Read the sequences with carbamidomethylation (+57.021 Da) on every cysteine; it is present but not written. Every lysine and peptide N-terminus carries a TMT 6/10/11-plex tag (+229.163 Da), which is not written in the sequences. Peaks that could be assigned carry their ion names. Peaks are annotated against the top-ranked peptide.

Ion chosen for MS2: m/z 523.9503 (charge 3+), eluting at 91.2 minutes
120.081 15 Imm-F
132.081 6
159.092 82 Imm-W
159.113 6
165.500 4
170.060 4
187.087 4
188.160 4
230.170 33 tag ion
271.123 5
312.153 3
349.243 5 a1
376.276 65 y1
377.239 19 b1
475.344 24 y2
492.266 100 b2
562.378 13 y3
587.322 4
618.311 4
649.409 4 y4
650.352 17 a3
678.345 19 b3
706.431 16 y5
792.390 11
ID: FDWWGSSVK, very strong, 99%
Molecular formula: C70[13C]8H110N14[15N]2O18; Calculated monoisotopic mass: 1568.8393 Da; Mass error: -6.5 ppm; Share of listed intensity explained: 88%; Bond coverage: 8 of 8; Protein match: Elastase 3 like isoform X1 (ela3l, A0A8M9QDY3); Position in protein: 189-197; Observed mass: 1568.829 Da; Residues whose order the peaks leave open: none

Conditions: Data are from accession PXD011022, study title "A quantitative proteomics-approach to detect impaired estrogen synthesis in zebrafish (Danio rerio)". Derived from Danio rerio. Experimental condition: material: liver; time: 21 days exposure. The proteins underwent trypsin digestion. Source instrument: Q Exactive.